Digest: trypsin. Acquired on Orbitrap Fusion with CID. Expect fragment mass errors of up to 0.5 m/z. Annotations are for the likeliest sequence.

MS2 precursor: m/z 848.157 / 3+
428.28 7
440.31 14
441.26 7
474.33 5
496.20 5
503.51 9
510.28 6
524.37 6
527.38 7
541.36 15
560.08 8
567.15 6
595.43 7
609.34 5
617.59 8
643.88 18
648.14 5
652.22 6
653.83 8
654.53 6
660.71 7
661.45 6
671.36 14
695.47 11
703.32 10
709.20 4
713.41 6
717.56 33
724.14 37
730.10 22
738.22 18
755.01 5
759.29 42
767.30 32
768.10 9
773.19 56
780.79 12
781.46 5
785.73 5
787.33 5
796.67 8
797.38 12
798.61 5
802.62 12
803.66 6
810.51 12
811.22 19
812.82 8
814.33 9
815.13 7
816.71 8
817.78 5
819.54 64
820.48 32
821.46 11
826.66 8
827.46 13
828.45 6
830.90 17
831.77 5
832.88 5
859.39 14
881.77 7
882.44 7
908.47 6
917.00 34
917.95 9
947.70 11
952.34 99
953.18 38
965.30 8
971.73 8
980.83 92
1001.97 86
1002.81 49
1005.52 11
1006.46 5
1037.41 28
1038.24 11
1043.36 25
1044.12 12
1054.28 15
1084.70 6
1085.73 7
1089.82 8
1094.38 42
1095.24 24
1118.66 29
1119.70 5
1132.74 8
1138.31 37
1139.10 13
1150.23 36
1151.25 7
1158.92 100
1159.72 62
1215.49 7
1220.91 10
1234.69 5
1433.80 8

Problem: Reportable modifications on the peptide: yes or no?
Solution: No, nothing to report.

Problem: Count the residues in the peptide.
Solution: It has 23 residues.

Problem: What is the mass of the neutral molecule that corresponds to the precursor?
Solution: M = (m/z − 1.00728) × 3 = 2541.449 Da.

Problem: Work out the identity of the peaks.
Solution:
- 510.28: y4+
- 609.34: y5+ +V
- 819.54: y7+ +PI
- 947.70: y8+ +K
- 474.33: y8++
- 1132.74: y10+ +GQ
- 617.59: y11++ +T
- 738.22: y13++ +KI
- 802.62: y14++ +E
- 859.39: y15++ +L
- 917.00: y16++ +D
- 952.34: y17++ +A
- 1001.97: y18++ +V
- 1037.41: y19++ +A
- 1094.38: y20++ +N
- 1158.92: y21++ +E
- 773.19: y21+++
- 810.51: y22+++ +I
- 541.36: b5+
- 524.37: b5-NH3+
- 820.48: y7+ isotope

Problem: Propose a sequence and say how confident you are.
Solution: IIENAVADLEKITGQKPIVTYAR
Estimated confidence: 99%
Not ruled out: none

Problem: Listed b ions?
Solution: b5.

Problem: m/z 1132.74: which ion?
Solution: The m/z 1132.74 peak is y10+, meaning the last 10 residues (GQKPIVTYAR), charge 1+.

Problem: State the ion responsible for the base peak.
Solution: At m/z 1158.92 the ion is y21++, which denotes the last 21 residues (ENAVADLEKITGQKPIVTYAR), charge 2+.